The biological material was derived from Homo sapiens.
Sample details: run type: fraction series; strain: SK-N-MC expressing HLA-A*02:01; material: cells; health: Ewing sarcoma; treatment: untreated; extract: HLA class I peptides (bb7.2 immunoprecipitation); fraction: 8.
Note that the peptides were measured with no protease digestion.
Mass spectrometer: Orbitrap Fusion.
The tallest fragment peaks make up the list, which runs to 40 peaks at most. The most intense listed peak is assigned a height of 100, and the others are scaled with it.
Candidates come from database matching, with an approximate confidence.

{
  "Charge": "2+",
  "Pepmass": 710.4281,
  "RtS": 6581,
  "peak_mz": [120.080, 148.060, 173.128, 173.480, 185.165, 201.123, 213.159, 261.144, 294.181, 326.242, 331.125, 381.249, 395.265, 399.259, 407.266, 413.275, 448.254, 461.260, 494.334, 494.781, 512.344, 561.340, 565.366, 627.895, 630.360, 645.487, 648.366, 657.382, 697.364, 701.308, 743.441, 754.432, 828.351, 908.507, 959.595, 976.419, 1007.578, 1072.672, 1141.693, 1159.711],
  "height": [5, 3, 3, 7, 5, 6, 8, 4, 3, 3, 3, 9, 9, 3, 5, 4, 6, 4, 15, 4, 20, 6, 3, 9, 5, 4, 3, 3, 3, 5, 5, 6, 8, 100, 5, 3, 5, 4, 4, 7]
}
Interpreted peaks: 148.060: y_1 +E; 261.144: y_2 +L; 461.260: y_4 +LS; 657.382: y_6 +PV; 754.432: y_7 +P; 908.507: y_9 +PG; 1007.578: y_10 +V; 213.159: b_2 +VL; 326.242: b_3 +L; 413.275: b_4 +S; 512.344: b_5 +V; 959.595: b_10; 1072.672: b_11 +L; 1159.711: b_12 +S; 395.265: b_4-H2O; 494.334: b_5-H2O; 1141.693: b_12-H2O; 185.165: a_2; 173.128: internal LS-CO; 201.123: internal LS; 294.181: internal PPV; 407.266: internal PPVL; 448.254: internal PGPPV; 561.340: internal PGPPVL
Best candidate: VLLSVPGPPVLSLE (99%)
Modified residues: none
Theoretical neutral mass: 1418.8385 Da
Error: +2.2 ppm
Backbone bonds with an ion: 10 of 13
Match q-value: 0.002
Protein: Fibroblast growth factor receptor 4 (FGFR4, P22455)
Species: Homo sapiens